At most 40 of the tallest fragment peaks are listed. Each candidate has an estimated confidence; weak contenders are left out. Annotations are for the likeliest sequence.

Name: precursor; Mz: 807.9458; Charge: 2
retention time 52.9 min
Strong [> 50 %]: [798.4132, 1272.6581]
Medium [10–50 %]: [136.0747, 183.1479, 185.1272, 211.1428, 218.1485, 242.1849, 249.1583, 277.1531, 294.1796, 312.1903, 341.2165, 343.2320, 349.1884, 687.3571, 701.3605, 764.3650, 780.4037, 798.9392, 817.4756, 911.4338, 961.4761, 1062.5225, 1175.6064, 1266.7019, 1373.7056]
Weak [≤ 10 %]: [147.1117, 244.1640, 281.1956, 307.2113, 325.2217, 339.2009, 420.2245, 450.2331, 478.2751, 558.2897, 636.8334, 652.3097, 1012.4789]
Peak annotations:
y(1)	147.1117
y(2)	218.1485
y(3)	349.1884
y(4)	420.2245
y(7)	701.3605
y(8)	798.4132
y(9)	961.4761
y(10)	1062.5225
y(11)	1175.6064
y(12)	1272.6581
y(12)++	636.8334
y(13)	1373.7056
y(13)++	687.3571
b(2)	242.1849
b(3)	343.2320
b(7)	817.4756
b(12)	1266.7019
b(3)-H2O	325.2217
parent-H2O++	798.9392
int PI-CO	183.1479
int LA	185.1272
int PI	211.1428
int LTP-H2O	294.1796
int LTP	312.1903
int PQ(-nh3)GLA	450.2331
Imm-Y	136.0747
Putative peptide: KLTPITYPQ(-nh3)GLAMAK
Confidence: medium, 70%
Could also be: n/a
Neutral mass: 1613.877 Da

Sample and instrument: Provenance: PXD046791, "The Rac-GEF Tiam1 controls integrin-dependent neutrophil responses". Species: Mus musculus. Sample details: material: neutrophils; treatment: fMLP; bait GST-Rac1-G15A; extract: GST-Rac1-G15A pull-down, high-pH reversed-phase fractions. The peptides result from digestion with trypsin. Tandem mass spectra were obtained on Orbitrap Fusion Lumos by means of HCD fragmentation.